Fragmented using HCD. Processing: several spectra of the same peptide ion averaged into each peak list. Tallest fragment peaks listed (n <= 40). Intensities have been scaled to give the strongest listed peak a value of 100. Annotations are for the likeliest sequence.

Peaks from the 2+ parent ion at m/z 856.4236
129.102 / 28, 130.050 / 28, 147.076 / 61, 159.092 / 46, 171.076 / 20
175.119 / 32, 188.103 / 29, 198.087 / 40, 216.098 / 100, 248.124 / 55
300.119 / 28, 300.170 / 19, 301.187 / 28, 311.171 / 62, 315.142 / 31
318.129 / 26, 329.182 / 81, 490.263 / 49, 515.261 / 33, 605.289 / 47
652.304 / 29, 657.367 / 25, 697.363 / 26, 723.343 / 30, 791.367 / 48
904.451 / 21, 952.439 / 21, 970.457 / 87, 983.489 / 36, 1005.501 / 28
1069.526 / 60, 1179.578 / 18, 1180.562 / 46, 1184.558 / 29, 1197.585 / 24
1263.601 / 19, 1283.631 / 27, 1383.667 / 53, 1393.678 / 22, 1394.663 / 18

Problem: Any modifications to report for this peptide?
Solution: No, nothing to report.

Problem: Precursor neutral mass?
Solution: By the relation M = (m/z − 1.00728) × 2, M is 1710.833 Da.

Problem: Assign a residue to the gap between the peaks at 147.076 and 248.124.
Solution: The difference is 101.048, which corresponds to threonine (T), residue mass 101.048.

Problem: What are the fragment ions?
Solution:
- y1, 147.076
- y2, 248.124
- y7, 697.363
- y10, 970.457
- y11, 1069.526
- y12, 1197.585
- y13, 1383.667
- b2, 216.098
- b3, 329.182
- b4, 515.261
- b13, 1393.678
- y1-NH3, 130.050
- y10-H2O, 952.439
- y12-H2O, 1179.578
- y12-NH3, 1180.562
- b2-H2O, 198.087
- b3-H2O, 311.171
- a2, 188.103
- a3, 301.187
- int LW, 300.170
- int WQ, 315.142
- immonium W, 159.092
- b13 13C, 1394.663

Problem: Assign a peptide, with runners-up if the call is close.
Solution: NTLWQVGTDHAGIATQ
Confidence: very high